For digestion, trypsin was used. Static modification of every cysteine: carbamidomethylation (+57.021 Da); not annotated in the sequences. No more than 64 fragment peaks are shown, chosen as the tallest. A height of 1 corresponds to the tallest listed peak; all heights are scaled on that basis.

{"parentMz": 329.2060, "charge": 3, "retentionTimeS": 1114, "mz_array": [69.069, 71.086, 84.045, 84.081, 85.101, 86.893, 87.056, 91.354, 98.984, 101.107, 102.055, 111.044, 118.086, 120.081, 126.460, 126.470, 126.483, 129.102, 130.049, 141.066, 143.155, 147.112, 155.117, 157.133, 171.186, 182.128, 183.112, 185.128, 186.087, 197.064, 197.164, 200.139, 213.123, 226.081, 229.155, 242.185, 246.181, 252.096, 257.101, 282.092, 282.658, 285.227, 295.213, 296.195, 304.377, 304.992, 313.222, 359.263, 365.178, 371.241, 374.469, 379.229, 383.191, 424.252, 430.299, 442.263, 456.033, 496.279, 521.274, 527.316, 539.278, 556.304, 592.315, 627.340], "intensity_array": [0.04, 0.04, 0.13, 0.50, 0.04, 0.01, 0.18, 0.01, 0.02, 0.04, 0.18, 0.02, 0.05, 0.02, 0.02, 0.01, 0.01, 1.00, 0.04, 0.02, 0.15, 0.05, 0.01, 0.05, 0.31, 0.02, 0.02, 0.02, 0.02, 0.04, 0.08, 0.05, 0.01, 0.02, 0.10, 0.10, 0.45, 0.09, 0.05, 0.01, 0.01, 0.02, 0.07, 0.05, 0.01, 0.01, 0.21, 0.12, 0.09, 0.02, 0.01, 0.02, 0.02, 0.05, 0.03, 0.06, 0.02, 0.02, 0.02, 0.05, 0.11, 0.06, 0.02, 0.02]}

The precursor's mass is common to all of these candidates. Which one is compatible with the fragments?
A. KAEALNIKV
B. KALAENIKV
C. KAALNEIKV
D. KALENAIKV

KALENAIKV, listed as D. b and y ions with a match: 5 for A, 6 for B, 5 for C and 9 for D.

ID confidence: 0.99
Peak identities: 118.086: y1 | 246.181: y2 | 359.263: y3 | 430.299: y4 | 200.139: b2 | 313.222: b3 | 442.263: b4 | 556.304: b5 | 627.340: b6 | 229.155: y2-NH3 | 527.316: y5-NH3 | 182.128: b2-H2O | 183.112: b2-NH3 | 295.213: b3-H2O | 296.195: b3-NH3 | 424.252: b4-H2O | 213.123: b4-NH3++ | 539.278: b5-NH3 | 101.107: a1 | 285.227: a3 | 84.045: imm E-H2O | 84.081: imm K-NH3 | 87.056: imm N | 102.055: imm E